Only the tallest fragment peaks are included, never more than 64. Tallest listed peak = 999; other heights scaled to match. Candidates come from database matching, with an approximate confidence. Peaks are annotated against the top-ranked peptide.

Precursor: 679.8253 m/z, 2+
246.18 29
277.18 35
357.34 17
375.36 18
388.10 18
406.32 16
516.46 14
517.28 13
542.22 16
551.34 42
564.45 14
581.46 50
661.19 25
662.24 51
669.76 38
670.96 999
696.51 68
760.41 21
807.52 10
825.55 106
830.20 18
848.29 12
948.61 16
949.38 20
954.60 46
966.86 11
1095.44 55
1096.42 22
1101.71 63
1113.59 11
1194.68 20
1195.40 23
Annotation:
- 551.34: y9++
- 581.46: y5
- 670.96: p-H2O++
- 696.51: y6
- 760.41: b6-H2O
- 807.52: y7-H2O
- 825.55: y7
- 954.60: y8
- 1101.71: y9
Best candidate: QEFEEDSLEVK(+6) (prob. 99%)
Mods: a heavy SILAC label on K11 | Elemental formula: C52[13C]6H89N13O24 | Mass error: +1.2 ppm | Cleavages seen: 5 of 10 | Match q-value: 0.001 | Protein: Protein GCN20 (GCN20, P43535) | Position in protein: 305-315 | Protein's organism: Saccharomyces cerevisiae | Neutral mass: 1357.636 Da | Order not fixed by the main ion series: Q1-E2, S7-K11

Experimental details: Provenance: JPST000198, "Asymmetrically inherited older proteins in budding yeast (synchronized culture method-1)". Source species: Saccharomyces cerevisiae. Sample conditions: material: mother cells; treatment: alpha-factor synchronization; time: one cell cycle after G1 release; fraction: fraction 1. For digestion, trypsin was used. Instrument of acquisition: LTQ Orbitrap. Fragments were measured at unit resolution, so match them within 0.5 m/z.